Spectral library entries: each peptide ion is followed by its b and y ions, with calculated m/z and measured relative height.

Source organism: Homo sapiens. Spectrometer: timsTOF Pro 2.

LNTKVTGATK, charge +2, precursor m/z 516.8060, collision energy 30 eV
- 919.521=49 = y9+
- 886.499=78 = b9+
- 805.478=64 = y8+
- 785.452=77 = b8+
- 714.414=59 = b7+
- 704.430=58 = y7+
- 657.393=59 = b6+
- 576.335=64 = y6+
- 556.345=55 = b5+
- 477.267=61 = y5+
- 376.219=100 = y4+

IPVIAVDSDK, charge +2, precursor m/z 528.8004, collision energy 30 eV
- 943.509=65 = y9+
- 846.457=100 = y8+
- 747.388=86 = y7+
- 634.304=52 = y6+
- 563.267=70 = y5+
- 494.334=70 = b5+
- 464.199=92 = y4+
- 349.172=78 = y3+

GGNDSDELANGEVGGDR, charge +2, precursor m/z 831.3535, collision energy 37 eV
- 1433.614=29 = y14+
- 1318.587=17 = y13+
- 1315.540=3 = b14+
- 1258.518=26 = b13+
- 1231.555=9 = y12+
- 1159.450=18 = b12+
- 1116.528=23 = y11+
- 1030.407=7 = b11+
- 987.485=40 = y10+
- 973.386=31 = b10+
- 874.401=100 = y9+
- 859.343=31 = b9+
- 803.364=61 = y8+
- 788.306=55 = b8+
- 689.321=21 = y7+
- 675.222=55 = b7+
- 632.300=31 = y6+
- 546.179=30 = b6+
- 503.257=36 = y5+
- 431.152=27 = b5+
- 404.189=77 = y4+
- 347.167=51 = y3+
- 344.120=25 = b4+

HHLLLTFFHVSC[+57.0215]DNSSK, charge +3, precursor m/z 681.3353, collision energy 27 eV
- 952.970=58 = y16++
- 948.446=80 = b16++
- 896.378=34 = y8+
- 884.440=84 = y15++
- 862.493=39 = b7+
- 827.898=46 = y14++
- 804.393=69 = b13++
- 797.309=35 = y7+
- 715.425=68 = b6+
- 714.814=85 = y12++
- 710.277=48 = y6+
- 623.348=67 = b10++
- 614.377=47 = b5+
- 573.814=75 = b9++
- 501.293=72 = b4+
- 431.750=100 = b7++
- 275.125=56 = b2+

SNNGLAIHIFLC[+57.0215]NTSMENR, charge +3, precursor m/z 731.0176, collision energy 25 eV
- 1124.482=32 = y9+
- 1011.398=62 = y8+
- 995.485=65 = y17++
- 938.464=60 = y16++
- 909.953=54 = y15++
- 853.411=77 = y14++
- 851.368=46 = y7+
- 821.904=81 = b15++
- 817.893=56 = y13++
- 778.388=83 = b14++
- 737.325=16 = y6+
- 727.864=70 = b13++
- 670.843=70 = b12++
- 670.352=62 = b7+
- 636.279=46 = y10++
- 636.277=79 = y5+
- 590.827=100 = b11++
- 562.745=67 = y9++
- 534.285=27 = b10++
- 486.231=81 = b5+
- 373.147=52 = b4+
- 316.125=67 = b3+

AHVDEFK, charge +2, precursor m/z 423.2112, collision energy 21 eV
- 774.378=34 = y6+
- 699.310=24 = b6+
- 637.319=100 = y5+
- 552.241=49 = b5+
- 538.251=37 = y4+
- 423.224=71 = y3+
- 423.199=39 = b4+
- 308.172=75 = b3+
- 294.181=36 = y2+

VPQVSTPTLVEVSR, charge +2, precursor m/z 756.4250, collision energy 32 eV
- 1315.722=64 = y12+
- 1187.663=43 = y11+
- 1151.631=64 = b11+
- 1088.595=100 = y10+
- 1001.563=67 = y9+
- 900.515=53 = y8+
- 612.335=54 = b6+
- 511.287=52 = b5+
- 424.255=76 = b4+

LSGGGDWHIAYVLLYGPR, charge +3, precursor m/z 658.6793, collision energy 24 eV
- 1051.594=39 = y9+
- 980.556=44 = y8+
- 930.973=43 = y17++
- 887.457=70 = y16++
- 823.422=68 = b15++
- 810.353=43 = b8+
- 744.412=58 = y12++
- 741.891=64 = b14++
- 718.425=41 = y6+
- 685.349=100 = b13++
- 628.807=92 = b12++
- 605.341=49 = y5+
- 579.272=65 = b11++
- 492.257=65 = y4+
- 487.215=49 = b6+
- 329.193=62 = y3+

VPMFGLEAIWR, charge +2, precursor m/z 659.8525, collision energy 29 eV
- 1219.629=44 = y10+
- 1122.576=62 = y9+
- 991.536=100 = y8+
- 844.468=34 = y7+
- 787.446=62 = y6+
- 674.362=64 = y5+
- 645.343=66 = b6+
- 545.319=38 = y4+
- 532.259=90 = b5+
- 475.237=58 = b4+

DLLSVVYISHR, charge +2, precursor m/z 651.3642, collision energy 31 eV
- 1073.610=29 = y9+
- 960.526=38 = y8+
- 903.519=40 = b8+
- 873.494=55 = y7+
- 790.435=18 = b7+
- 774.426=78 = y6+
- 675.357=100 = y5+
- 627.371=49 = b6+
- 528.303=40 = b5+
- 512.294=58 = y4+
- 429.234=32 = b4+
- 399.210=40 = y3+
- 312.178=59 = y2+
- 229.118=62 = b2+

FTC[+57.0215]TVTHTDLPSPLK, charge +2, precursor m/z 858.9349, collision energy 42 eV
- 1360.620=42 = b12+
- 1273.588=60 = b11+
- 1176.535=42 = b10+
- 1108.600=100 = y10+
- 1063.451=77 = b9+
- 1007.552=31 = y9+
- 948.424=87 = b8+
- 870.493=51 = y8+
- 847.377=33 = b7+
- 769.445=71 = y7+
- 710.318=48 = b6+
- 654.419=93 = y6+
- 541.334=39 = y5+
- 510.202=79 = b4+
- 409.154=64 = b3+
- 357.250=54 = y3+

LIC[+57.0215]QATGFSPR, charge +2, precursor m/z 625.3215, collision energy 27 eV
- 1136.552=45 = y10+
- 1023.468=100 = y9+
- 891.439=43 = b8+
- 863.437=80 = y8+
- 735.378=31 = y7+
- 506.272=60 = y4+
- 387.206=82 = b3+
- 359.204=74 = y3+
- 227.175=53 = b2+